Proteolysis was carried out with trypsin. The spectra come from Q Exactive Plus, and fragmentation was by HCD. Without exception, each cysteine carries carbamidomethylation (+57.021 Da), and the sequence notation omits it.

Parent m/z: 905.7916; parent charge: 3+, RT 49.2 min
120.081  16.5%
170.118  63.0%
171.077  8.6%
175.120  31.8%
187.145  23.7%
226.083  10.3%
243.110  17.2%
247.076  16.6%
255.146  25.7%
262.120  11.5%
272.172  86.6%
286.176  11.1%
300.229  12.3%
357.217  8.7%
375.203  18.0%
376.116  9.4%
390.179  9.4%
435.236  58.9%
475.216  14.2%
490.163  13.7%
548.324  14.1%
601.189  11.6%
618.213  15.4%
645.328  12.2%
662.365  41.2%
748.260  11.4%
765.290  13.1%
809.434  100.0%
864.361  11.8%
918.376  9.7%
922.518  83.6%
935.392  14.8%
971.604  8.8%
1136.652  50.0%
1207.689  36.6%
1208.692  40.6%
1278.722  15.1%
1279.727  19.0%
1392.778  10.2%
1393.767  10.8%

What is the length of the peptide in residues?
Residues: 23.

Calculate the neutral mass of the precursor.
Mass (neutral) 2714.353 Da, computed as (m/z − 1.00728) × 3.

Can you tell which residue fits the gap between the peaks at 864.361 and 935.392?
Observed 71.031, residue mass 71.037, matched to alanine (A).

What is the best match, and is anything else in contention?
MDENQFVAVTSTNAAK[hydroxyisobutyryl]IFNLYPR
Posterior probability: 90%

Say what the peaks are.
imm. F 120.081 | y(1) 175.120 | NQ internal 243.110 | b(2) 247.076 | y(2)-17 255.146 | FN internal 262.120 | y(2) 272.172 | AK[hydroxyisobutyryl] internal 286.176 | AAK[hydroxyisobutyryl] internal 357.217 | QFV internal 375.203 | b(3) 376.116 | NQF internal 390.179 | y(3) 435.236 | b(4) 490.163 | y(4) 548.324 | b(5)-17 601.189 | y(5) 662.365 | b(6)-17 748.260 | b(6) 765.290 | y(6) 809.434 | b(7) 864.361 | b(8)-17 918.376 | y(7) 922.518 | b(8) 935.392 | y(8) 1136.652 | y(9) 1207.689 | y(9) iso1 1208.692 | y(10) 1278.722 | y(10) iso1 1279.727 | y(11) 1392.778

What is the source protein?
Dihydropyrimidinase-related protein 1 (Crmp1, P97427), residues 375 to 397; number of other genes with the same peptide: 1.